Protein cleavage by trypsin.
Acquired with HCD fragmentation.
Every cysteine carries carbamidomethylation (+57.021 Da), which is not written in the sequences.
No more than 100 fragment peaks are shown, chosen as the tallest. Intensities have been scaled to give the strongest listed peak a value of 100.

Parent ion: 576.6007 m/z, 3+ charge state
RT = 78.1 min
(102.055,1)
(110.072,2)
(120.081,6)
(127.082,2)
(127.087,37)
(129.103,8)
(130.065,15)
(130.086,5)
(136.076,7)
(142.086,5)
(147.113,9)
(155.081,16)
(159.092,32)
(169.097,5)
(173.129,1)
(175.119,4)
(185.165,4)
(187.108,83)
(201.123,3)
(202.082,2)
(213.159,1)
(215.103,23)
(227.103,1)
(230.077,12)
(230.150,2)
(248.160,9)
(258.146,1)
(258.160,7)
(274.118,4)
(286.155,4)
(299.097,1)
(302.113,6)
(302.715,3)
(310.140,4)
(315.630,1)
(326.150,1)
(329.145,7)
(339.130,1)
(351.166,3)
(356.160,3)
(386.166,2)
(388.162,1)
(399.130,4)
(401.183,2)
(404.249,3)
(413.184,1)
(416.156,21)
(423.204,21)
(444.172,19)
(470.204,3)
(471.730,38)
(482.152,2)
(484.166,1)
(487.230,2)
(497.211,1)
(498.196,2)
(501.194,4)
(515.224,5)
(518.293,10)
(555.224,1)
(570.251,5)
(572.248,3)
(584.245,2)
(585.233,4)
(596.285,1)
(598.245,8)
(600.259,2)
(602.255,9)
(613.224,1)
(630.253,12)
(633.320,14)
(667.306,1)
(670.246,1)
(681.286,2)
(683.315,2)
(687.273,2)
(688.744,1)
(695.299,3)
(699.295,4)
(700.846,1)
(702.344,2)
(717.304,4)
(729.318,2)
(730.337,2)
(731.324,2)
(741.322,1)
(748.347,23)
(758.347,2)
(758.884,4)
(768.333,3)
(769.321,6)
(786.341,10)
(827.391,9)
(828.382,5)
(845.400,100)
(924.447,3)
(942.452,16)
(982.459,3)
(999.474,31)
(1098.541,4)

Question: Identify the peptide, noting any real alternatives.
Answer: DVNDWVGPPN(deam)DNGVTK - very high, 98%

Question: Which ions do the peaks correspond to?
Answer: {"int GP-28": 127.09, "y1-18": 129.10, "y1-17": 130.09, "y1": 147.11, "int GP": 155.08, "imm. W": 159.09, "int VT-28": 173.13, "a2": 187.11, "int VT": 201.12, "int ND-28": 202.08, "b2": 215.10, "int ND": 230.08, "y2-18": 230.15, "y2": 248.16, "int GVT": 258.15, "int WV-28": 258.16, "int DW-28": 274.12, "int WV": 286.16, "int DW": 302.11, "int PPN(deam)": 310.14, "b3": 329.15, "int DNGV": 386.17, "int DWV": 401.18, "y4": 404.25, "int NDW": 416.16, "y8^2": 423.20, "b4": 444.17, "y9^2": 471.73, "int VNDW": 515.22, "y5": 518.29, "int PN(deam)DNGV": 598.25, "a5": 602.26, "b5-17": 613.22, "b5": 630.25, "y6": 633.32, "b6": 729.32, "y7-18": 730.34, "y7-17": 731.32, "y7": 748.35, "a7": 758.35, "b7-18": 768.33, "b7-17": 769.32, "b7": 786.34, "y8-18": 827.39, "y8": 845.40, "y9-18": 924.45, "y9": 942.45, "y10": 999.47, "y11": 1098.54}